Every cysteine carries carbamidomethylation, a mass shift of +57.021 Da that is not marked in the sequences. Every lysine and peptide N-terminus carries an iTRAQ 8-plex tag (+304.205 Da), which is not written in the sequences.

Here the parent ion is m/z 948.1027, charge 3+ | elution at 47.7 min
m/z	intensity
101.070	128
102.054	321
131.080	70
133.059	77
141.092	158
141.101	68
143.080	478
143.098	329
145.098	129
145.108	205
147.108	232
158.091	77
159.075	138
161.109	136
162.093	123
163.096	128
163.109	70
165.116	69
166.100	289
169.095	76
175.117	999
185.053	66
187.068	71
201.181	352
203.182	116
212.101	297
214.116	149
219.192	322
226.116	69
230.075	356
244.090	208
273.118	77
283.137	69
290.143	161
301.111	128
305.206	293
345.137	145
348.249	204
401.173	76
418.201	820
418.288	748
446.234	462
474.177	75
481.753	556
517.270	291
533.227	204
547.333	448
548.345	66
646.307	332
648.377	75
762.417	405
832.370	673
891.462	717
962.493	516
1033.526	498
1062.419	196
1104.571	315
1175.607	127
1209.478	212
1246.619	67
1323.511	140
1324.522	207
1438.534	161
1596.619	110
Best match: IETNEAAAAASANN[Deamidated]FDDGELDQDR, 55%; alternatively IETNEAAAAASAN[Deamidated]NFDDGELDQDR, 35%
The doubt is over which residue is modified.
From protein: E1 ubiquitin-activating enzyme (Uba1, Q8T0L3) | Protein's organism: Drosophila melanogaster | Measured neutral mass: 2841.286 Da
Ions assigned (first sequence): y1 175.12 | y2 290.14 | y3 418.20 | y4 533.23 | y5 646.31 | y7 832.37 | y9 1062.42 | y10 1209.48 | y11 1324.52 | y14 1596.62 | b1 418.29 | b2 547.33 | b3 648.38 | b4 762.42 | b5 891.46 | b6 962.49 | b7 1033.53 | b8 1104.57 | b9 1175.61 | y1-NH3 158.09 | y2-NH3 273.12 | y3-NH3 401.17 | internal-AS-CO 131.08 | internal-AA 143.08 | internal-AS 159.08 | internal-GE 187.07 | internal-AAA 214.12 | internal-NN[Deamidated] 230.08 | internal-NE 244.09 | internal-ANN[Deamidated] 301.11 | internal-ETN 345.14 | internal-ETNE 474.18 | imm(Q) 101.07 | imm(E) 102.05 | whole tag 305.21

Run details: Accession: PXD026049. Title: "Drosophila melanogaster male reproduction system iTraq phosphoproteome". Taxonomy: Drosophila melanogaster. Sample conditions: material: male reproductive system (testis, accessory gland, ejaculatory duct, ejaculatory bulb); extract: TiO2 phosphopeptide enrichment; mixed conditions: Wolbachia wMel-infected and uninfected males, 3 replicates each. Protease used: trypsin. Acquisition: HCD on Q Exactive HF.